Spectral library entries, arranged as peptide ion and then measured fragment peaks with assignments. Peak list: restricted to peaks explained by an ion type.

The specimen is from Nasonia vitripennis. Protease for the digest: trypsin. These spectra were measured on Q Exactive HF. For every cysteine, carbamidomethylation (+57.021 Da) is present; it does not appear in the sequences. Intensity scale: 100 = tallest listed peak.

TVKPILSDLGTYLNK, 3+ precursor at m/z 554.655
129.10 100 y1-H2O
136.08 98 Imm-Y
147.11 51 y1
173.13 69 a2
201.12 61 b2
261.16 28 y2
526.29 14 internal-PILSD
539.35 25 b5
638.35 25 y5
695.37 78 y6
808.46 28 y7
854.50 46 b8
Estimated probability: 99%

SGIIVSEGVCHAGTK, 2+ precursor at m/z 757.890
110.07 22 Imm-H
129.10 75 y1-H2O
130.09 26 y1-NH3
147.11 58 y1
258.14 82 b3
343.23 16 a4
371.23 46 b4
376.22 12 y4
572.77 13 y11++
629.31 21 y12++
673.30 12 y6
748.88 34 prec-H2O++
829.40 35 y8
958.44 22 y9
1045.47 100 y10
1144.54 58 y11
Estimated probability: 90%

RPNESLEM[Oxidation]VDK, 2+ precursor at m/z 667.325
129.10 19 y1-H2O
130.09 8 y1-NH3
147.11 16 y1
244.13 2 y2-H2O
262.14 20 y2
361.21 4 y3
444.24 4 y4-CH4SO
487.22 2 b8++
497.25 1 b4
508.24 4 y4
635.32 100 prec-CH4SO++
658.31 9 prec-H2O++
697.37 7 b6
826.40 14 b7
909.44 5 b8-CH4SO
973.44 9 b8
1008.51 6 b9-CH4SO
1072.50 5 b9
1123.54 9 b10-CH4SO
1187.54 8 b10
Estimated probability: 99%